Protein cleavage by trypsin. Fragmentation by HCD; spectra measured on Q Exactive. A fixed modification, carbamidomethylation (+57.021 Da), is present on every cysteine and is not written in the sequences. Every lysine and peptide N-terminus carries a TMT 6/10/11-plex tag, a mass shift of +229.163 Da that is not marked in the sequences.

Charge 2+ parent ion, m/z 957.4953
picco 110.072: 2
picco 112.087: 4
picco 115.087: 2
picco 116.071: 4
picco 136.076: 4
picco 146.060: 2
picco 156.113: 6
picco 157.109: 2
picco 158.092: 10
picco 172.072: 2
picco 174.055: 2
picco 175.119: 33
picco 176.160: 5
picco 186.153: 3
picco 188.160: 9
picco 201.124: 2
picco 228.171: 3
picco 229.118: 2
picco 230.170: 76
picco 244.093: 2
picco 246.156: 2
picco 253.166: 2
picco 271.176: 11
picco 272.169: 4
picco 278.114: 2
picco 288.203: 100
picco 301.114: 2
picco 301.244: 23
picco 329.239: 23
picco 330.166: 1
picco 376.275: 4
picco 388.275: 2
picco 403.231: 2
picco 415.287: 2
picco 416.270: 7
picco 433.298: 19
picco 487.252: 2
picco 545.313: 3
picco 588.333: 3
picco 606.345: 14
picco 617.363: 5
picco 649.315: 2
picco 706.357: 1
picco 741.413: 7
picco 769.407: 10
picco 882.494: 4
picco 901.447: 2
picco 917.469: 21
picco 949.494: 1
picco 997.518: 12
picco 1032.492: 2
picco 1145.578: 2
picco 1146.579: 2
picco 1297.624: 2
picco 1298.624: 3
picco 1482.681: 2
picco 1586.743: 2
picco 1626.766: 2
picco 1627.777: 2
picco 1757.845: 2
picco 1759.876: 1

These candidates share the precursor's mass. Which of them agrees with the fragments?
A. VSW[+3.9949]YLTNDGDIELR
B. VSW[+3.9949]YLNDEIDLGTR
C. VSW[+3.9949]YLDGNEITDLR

The answer is C, VSW[+3.9949]YLDGNEITDLR.

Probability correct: 90%
Interpreted peaks:
m/z 112.087: imm. R-NH3
m/z 136.076: imm. Y
m/z 157.109: y1-H2O
m/z 158.092: y1-NH3
m/z 172.072: internal GN
m/z 175.119: y1
m/z 201.124: internal LD-CO
m/z 229.118: internal LD
m/z 230.170: cleaved tag
m/z 244.093: internal NE
m/z 271.176: y2-NH3
m/z 278.114: internal SW[+3.9949]
m/z 288.203: y2
m/z 301.114: internal GNE
m/z 301.244: a1
m/z 329.239: b1
m/z 330.166: internal ITD
m/z 388.275: a2
m/z 403.231: y3
m/z 416.270: b2
m/z 487.252: y4-NH3
m/z 588.333: b3-H2O
m/z 606.345: b3
m/z 617.363: y5
m/z 741.413: a4
m/z 769.407: b4
m/z 882.494: b5
m/z 917.469: y8
m/z 997.518: b6
m/z 1032.492: y9
m/z 1145.578: y10
m/z 1146.579: y10 isotope
m/z 1297.624: b9
m/z 1298.624: b9 isotope